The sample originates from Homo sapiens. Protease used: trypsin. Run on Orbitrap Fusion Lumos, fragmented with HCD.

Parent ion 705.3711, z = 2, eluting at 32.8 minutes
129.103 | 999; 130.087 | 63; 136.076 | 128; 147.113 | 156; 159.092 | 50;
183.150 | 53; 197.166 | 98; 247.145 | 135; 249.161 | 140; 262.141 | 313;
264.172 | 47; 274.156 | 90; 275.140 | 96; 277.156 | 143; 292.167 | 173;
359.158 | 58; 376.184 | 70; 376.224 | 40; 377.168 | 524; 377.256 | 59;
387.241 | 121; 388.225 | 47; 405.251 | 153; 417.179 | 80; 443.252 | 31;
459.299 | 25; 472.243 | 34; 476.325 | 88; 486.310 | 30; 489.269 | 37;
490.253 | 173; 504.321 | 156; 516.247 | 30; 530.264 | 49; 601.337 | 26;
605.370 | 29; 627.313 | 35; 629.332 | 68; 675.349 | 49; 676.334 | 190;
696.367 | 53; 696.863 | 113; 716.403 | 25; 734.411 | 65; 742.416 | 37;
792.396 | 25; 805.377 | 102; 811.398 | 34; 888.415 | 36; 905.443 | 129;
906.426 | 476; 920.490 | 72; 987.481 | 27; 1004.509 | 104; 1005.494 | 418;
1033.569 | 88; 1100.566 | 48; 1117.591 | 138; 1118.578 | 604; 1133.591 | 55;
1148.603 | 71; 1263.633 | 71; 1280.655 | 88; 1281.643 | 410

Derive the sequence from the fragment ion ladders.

Given a precursor m/z of 705.3711 and a charge of 2+, the neutral mass equals 1408.728 Da.

y ladder as read from the C-terminus, with water plus a proton (19.018) as the base:
y1 147.113: +128.095 = K
y2 262.141: +115.028 = D
y3 377.168: +115.027 = a mass that would fit D
y4 490.253: +113.085 = L/I
y5 676.334: +186.081 = W
y6 805.377: +129.043 = E
y7 906.426: +101.049 = T
y8 1005.494: +99.068 = V
y9 1118.578: +113.084 = L/I
y10 1281.643: +163.065 = Y
From the final y ion to the full peptide (MH+): 128.09 = K

b series, read from the N-terminus, beginning at a proton (1.007):
b2 292.167: +291.160 = a gap, perhaps K + Y
b3 405.251: +113.084 = L/I
b4 504.321: +99.070 = V
b5 605.370: +101.049 = T
b6 734.411: +129.041 = E
b7 920.490: +186.079 = W
b8 1033.569: +113.079 = L/I
b9 1148.603: +115.034 = a mass that would fit D
b10 1263.633: +115.030 = D
From the end of the b ladder to the whole peptide (MH+, less water): 128.09 = K

Result: KYLVTEWL{115.034}DK, incomplete where a mass is shown. I and L are not distinguished.

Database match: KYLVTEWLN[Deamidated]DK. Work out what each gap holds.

N[Deamidated] accounts for the 115.034 gap (calc. 115.027).
The peptide's calculated mass is 1408.724 Da.

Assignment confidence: very high
Fragment matches:
129.103	y1-H2O
1118.578	y9
377.168	y3
906.426	y7
1005.494	y8
1281.643	y10
262.141	y2
676.334	y5
292.167	b2
490.253	y4
147.113	y1
504.321	b4
405.251	b3
277.156	internal-YL
249.161	internal-YL-CO
136.076	immonium Y
387.241	b3-H2O
696.863	precursor-NH3²⁺
805.377	y6
275.140	b2-NH3
274.156	b2-H2O
476.325	a4
1033.569	b8
417.179	internal-TEW
920.490	b7
1148.603	b9
1263.633	b10
734.411	b6
130.087	y1-NH3
377.256	a3
359.158	y3-H2O
696.367	precursor-H2O²⁺
159.092	immonium W
530.264	internal-TEWL
1100.566	y9-H2O
264.172	a2
388.225	b3-NH3
376.224	internal-YLV
888.415	y7-H2O
472.243	y4-H2O
443.252	internal-LVTE
486.310	b4-H2O
516.247	internal-VTEW
605.370	b5
987.481	y8-H2O
716.403	b6-H2O